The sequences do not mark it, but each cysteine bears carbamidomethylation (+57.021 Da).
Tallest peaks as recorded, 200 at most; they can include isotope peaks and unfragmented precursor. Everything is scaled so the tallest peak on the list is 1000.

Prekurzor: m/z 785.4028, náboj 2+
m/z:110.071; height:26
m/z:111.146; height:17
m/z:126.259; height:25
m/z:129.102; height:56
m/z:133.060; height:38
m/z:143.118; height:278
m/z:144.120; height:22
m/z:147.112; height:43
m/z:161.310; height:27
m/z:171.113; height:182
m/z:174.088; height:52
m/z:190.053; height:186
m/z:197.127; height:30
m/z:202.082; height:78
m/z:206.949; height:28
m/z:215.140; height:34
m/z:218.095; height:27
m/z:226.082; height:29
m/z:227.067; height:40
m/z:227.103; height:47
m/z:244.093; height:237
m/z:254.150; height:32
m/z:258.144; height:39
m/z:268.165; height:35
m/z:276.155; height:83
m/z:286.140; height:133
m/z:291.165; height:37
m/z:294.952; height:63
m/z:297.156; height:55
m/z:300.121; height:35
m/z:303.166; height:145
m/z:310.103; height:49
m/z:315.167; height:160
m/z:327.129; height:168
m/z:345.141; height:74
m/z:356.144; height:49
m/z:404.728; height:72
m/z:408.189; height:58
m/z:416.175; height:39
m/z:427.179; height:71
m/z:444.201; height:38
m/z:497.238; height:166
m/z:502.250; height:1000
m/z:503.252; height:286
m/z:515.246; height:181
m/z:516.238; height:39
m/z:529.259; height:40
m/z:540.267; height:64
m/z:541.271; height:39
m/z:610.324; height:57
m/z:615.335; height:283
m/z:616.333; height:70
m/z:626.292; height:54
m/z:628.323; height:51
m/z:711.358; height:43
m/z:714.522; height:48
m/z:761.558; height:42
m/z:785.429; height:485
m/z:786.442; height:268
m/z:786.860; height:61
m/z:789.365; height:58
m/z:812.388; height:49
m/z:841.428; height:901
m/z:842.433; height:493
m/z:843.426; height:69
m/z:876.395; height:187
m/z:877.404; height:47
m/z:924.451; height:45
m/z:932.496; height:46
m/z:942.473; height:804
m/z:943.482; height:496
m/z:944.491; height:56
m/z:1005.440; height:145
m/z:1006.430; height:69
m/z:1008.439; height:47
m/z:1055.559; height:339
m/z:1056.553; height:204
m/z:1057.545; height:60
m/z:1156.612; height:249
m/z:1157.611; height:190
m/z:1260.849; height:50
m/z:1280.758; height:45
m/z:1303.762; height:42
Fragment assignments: 147.112 y1 +K, 276.155 y2 +E, 502.250 y4 +PE, 615.335 y5 +L, 841.428 y7 +PE, 942.473 y8 +T, 1055.559 y9 +I, 1156.612 y10 +T, 171.113 b2 +AV, 286.140 b3 +D, 515.246 b5 +QT, 628.323 b6 +I, 129.102 y1-H2O, 497.238 b5-H2O, 610.324 b6-H2O, 143.118 a2, 258.144 a3, 197.127 TI-H2O internal, 215.140 TI internal, 227.103 PE internal, 244.093 DQ internal, 327.129 DQT-H2O internal, 345.141 DQT internal, 356.144 PEE internal, 144.120 a2 isotope, 503.252 y4 isotope, 616.333 y5 isotope, 842.433 y7 isotope, 943.482 y8 isotope, 944.491 y8 2nd isotope, 1157.611 y10 isotope
Sequence: AVDQTITPELPEEK 99%
Formula: C68H112N16O26; Monoisotopic mass: 1568.7934 Da; Intensity explained: 65%; Bond coverage: 10 of 13; Protein match: Odontogenic ameloblast-associated protein (ODAM, A1E959); Order not shown by the fragments: A1-V2, P8-E9, P11-E12

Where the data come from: The origin of the sample is Homo sapiens. The method of fragmentation was HCD.